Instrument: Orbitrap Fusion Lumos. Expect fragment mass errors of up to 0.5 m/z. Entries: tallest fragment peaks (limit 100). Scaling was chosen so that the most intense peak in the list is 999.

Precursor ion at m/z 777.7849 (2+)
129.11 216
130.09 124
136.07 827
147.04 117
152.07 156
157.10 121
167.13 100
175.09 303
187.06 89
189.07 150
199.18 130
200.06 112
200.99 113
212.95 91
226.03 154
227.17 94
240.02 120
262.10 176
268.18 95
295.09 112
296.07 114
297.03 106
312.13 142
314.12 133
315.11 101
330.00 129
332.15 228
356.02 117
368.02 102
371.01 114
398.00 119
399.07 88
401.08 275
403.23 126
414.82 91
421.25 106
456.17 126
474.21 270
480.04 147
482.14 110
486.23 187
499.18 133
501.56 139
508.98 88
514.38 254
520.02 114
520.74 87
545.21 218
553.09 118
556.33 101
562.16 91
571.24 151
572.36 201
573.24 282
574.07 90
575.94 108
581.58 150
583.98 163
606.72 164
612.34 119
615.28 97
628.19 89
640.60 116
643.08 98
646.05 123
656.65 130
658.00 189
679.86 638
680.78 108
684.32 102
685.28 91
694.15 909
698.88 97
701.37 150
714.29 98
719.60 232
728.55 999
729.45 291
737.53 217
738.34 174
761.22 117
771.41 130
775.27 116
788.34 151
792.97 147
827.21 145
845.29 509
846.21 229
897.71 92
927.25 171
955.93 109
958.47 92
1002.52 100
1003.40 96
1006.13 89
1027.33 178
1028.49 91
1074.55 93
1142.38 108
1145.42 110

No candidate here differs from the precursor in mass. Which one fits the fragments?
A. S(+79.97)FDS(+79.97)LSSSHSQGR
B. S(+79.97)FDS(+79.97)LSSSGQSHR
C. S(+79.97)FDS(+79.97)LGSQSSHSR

Option C, S(+79.97)FDS(+79.97)LGSQSSHSR.

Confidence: confident
What each peak is:
m/z 157.10: y_1-H2O
m/z 175.09: y_1
m/z 262.10: y_2
m/z 332.15: b_3-H3PO4
m/z 486.23: y_4
m/z 499.18: b_4-H3PO4
m/z 573.24: y_5
m/z 574.07: y_5 iso1
m/z 684.32: y_6-NH3
m/z 694.15: y_12²⁺
m/z 701.37: y_6
m/z 728.55: p-H3PO4²⁺
m/z 788.34: y_7
m/z 845.29: y_8
m/z 846.21: y_8 iso1
m/z 958.47: y_9